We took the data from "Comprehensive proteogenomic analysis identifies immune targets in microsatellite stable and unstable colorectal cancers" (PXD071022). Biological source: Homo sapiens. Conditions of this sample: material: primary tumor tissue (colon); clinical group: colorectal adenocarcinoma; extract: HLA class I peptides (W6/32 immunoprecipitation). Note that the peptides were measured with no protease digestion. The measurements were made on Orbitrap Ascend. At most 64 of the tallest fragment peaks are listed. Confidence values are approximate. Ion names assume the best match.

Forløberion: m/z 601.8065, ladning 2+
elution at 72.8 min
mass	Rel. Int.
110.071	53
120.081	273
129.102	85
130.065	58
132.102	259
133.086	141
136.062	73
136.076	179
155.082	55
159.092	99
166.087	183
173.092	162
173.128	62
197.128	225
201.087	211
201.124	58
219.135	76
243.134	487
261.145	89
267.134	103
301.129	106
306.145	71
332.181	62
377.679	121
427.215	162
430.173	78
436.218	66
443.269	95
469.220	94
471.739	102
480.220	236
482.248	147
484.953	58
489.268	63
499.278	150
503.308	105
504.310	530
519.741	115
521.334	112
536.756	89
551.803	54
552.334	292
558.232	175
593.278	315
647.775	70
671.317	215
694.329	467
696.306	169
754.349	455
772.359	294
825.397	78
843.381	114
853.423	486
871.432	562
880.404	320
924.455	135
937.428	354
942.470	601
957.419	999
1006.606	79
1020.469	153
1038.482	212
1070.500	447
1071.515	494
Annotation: y1 +I 132.102, y2 +E 261.145, y3 +A 332.181, b2 +YH 301.129, b3 +E 430.173, b4 +Q 558.232, b5 +L 671.317, b6 +T 772.359, b7 +V 871.432, b7²⁺ 436.218, b8 +A 942.470, b8²⁺ 471.739, b9 +E 1071.515, y2-H2O 243.134, b6-H2O 754.349, b6-H2O²⁺ 377.679, b7-H2O 853.423, b7-H2O²⁺ 427.215, b8-H2O 924.455, imm. H 110.071, imm. Y 136.076
Sequence: YHEQLTVAEI
Est. probability: 0.99
PTMs: none
Molecular formula: C54H83N13O18
Bond coverage: 8 of 9
Species: Homo sapiens
Observed mass: 1201.598 Da
Likely also present: RPNNPDWGTF, 2+, precursor 602.28. Ions: y1 166.087, y2 267.134, b4 482.248, b6 694.329, b7 880.404, b8 937.428, b9 1038.482